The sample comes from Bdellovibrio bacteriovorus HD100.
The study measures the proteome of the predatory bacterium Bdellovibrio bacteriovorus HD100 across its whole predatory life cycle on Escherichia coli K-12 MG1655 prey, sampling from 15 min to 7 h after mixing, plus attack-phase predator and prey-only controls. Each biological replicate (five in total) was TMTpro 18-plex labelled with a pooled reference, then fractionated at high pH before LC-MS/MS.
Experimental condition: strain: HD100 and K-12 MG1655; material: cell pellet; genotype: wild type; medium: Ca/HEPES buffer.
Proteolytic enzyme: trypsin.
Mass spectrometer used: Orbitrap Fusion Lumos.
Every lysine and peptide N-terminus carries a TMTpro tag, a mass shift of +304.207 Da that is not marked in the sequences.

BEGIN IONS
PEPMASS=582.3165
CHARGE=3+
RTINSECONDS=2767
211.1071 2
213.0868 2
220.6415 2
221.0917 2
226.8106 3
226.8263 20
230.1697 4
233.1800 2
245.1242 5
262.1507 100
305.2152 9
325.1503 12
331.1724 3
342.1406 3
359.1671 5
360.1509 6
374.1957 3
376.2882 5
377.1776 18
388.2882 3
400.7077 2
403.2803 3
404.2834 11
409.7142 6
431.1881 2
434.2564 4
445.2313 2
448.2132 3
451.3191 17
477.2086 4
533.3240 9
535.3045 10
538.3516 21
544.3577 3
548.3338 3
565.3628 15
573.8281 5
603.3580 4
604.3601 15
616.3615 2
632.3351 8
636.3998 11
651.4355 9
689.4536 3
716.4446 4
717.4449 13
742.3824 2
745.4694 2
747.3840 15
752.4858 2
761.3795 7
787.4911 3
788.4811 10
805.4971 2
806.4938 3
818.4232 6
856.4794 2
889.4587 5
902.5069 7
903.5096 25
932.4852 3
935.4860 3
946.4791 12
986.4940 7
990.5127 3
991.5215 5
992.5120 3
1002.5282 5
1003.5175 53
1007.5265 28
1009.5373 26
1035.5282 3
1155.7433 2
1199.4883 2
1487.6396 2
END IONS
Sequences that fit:
1. ETPDAAGYANK | very high
PTMs: only the fixed ones
Elemental formula: C64[13C]14H123N15[15N]4O25
Monoisotopic mass: 1743.9289 Da
Error: -0.7 ppm
Matched intensity: 19%
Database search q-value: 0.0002
Source protein: 2-oxoglutarate/malate translocator (Bd1887, Q6MLW6)
Residues: 255-265
Protein's organism: Bdellovibrio bacteriovorus
Neutral mass: 1743.928 Da
Residues the ladder does not order: P3-D4
Peak assignments: 305.2152 whole tag, 434.2564 b1, 451.3191 y1, 535.3045 b2, 548.3338 y2-NH3, 565.3628 y2, 604.3601 a3, 636.3998 y3, 747.3840 b4, 818.4232 b5, 856.4794 y5, 889.4587 b6, 946.4791 b7